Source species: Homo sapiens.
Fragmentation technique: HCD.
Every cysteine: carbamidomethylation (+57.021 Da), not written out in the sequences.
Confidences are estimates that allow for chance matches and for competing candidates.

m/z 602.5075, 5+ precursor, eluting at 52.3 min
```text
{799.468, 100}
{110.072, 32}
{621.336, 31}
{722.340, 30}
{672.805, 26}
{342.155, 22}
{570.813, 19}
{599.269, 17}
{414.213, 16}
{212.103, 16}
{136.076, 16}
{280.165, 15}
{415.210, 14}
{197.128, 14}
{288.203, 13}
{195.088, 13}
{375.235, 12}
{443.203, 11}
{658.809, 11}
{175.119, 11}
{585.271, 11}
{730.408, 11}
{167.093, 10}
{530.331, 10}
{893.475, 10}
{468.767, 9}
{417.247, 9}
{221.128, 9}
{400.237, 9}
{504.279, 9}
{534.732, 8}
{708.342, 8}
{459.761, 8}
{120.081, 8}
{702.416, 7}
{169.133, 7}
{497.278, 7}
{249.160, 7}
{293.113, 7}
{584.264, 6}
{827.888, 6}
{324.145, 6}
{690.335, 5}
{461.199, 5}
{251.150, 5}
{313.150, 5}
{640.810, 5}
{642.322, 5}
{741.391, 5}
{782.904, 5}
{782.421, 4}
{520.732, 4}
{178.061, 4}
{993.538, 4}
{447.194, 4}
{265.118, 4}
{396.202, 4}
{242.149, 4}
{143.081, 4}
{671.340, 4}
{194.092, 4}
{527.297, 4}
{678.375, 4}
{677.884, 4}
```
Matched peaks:
  175.119 y1 +R
  288.203 y2 +L
  375.235 y3 +S
  504.279 y4 +E
  702.416 y6 +VV
  799.468 y7 +P
  400.237 y7^2+
  468.767 y8^2+ +H
  993.538 y9 +G
  497.278 y9^2+
  570.813 y10^2+ +F
  621.336 y11^2+ +T
  677.884 y12^2+ +I
  414.213 b3 +YLH
  527.297 b4 +L
  642.322 b5 +D
  741.391 b6 +V
  599.269 b10^2+
  672.805 b11^2+ +F
  722.340 b12^2+ +V
  827.888 b14^2+ +PN
  459.761 y8-H2O^2+
  396.202 b3-H2O
  249.160 a2
  167.093 int(GH-CO)
  169.133 int(VP-CO)
  195.088 int(GH)
  197.128 int(VP)
  212.103 int(PN)
  251.150 int(LH)
  342.155 int(GHF)
  443.203 int(TFGH)
  110.072 imm(H)
  120.081 imm(F)
  136.076 imm(Y)
Best match: YLHLDVM(ox)DGHFVPNITFGHPVVESLR
Assignment confidence: 0.99
Modified residues: oxidation on M7 | Calculated mass: 3007.5014 Da | Error: -0.1 ppm | Backbone bonds with an ion: 18 of 25 | Neutral mass: 3007.501 Da | Residues whose order the peaks leave open: Y1-H3, M7-H10, P13-N14